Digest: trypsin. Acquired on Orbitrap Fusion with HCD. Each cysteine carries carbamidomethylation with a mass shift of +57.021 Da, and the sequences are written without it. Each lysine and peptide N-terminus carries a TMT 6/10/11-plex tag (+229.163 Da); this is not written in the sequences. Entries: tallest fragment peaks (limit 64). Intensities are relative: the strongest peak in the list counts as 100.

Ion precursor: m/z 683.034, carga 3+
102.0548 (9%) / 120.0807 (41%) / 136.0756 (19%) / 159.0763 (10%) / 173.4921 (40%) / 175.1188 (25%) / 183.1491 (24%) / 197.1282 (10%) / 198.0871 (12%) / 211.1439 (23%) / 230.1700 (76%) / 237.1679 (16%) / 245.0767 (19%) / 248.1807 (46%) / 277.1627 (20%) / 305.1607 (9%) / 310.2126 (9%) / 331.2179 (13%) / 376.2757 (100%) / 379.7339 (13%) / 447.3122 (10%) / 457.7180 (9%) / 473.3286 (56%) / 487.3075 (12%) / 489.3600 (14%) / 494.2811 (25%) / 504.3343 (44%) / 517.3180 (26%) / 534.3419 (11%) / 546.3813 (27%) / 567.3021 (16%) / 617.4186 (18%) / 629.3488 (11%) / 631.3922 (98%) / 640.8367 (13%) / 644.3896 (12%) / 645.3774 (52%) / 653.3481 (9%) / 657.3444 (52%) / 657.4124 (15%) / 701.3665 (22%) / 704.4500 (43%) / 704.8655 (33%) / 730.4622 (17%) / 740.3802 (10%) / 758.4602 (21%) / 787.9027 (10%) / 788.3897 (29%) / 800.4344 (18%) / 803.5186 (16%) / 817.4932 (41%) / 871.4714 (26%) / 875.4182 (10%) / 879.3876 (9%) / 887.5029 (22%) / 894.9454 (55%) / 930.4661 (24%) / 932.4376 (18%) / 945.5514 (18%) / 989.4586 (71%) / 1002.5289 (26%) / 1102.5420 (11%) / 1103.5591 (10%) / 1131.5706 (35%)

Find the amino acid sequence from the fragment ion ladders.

At charge 3+, a precursor m/z of 683.034 gives a neutral mass of 2046.080 Da.

y series, reading in from the C-terminus, initial value water plus a proton (19.018):
y1 175.1188: +156.1010 = R
y? 534.3419: +359.2231 = an unresolved gap
y? 631.3922: +97.0503 = P
y? 730.4622: +99.0700 = V
y? 817.4932: +87.0310 = S
y? 945.5514: +128.0582 = Q
End of the y ladder to MH+: 1101.54 = an unresolved gap

The b ions, taken from the N-terminus, build up from a proton (1.007):
b1 331.2179: +330.2106 = T with the terminal +229.16
b2 494.2811: +163.0632 = Y
b3 657.3444: +163.0633 = Y
b4 788.3897: +131.0453 = M
b5 875.4182: +87.0285 = S
b6 932.4376: +57.0194 = G
b7 989.4586: +57.0210 = G
b8 1102.5420: +113.0834 = L/I

Result: TYYMSGGLQSVP[gap 359.2231]R, incomplete where a mass is shown. Mass does not tell L from I, so L stands for either.

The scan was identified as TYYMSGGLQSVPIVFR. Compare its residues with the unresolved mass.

Gap 359.2231 -> IVF (359.221)
Its calculated mass is 2046.081 Da, and the precursor gives 2046.080.

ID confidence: secure, 99%
Fragment annotation: imm. F at 120.0807, imm. Y at 136.0756, y1 at 175.1188, whole tag at 230.1700, y2-NH3 at 305.1607, internal VPI at 310.2126, b1 at 331.2179, b2 at 494.2811, y4-NH3 at 517.3180, y4 at 534.3419, a3 at 629.3488, y5 at 631.3922, b3 at 657.3444, y6 at 730.4622, b4 at 788.3897, y7 at 817.4932, b5 at 875.4182, b6 at 932.4376, y8 at 945.5514, b7 at 989.4586, b8 at 1102.5420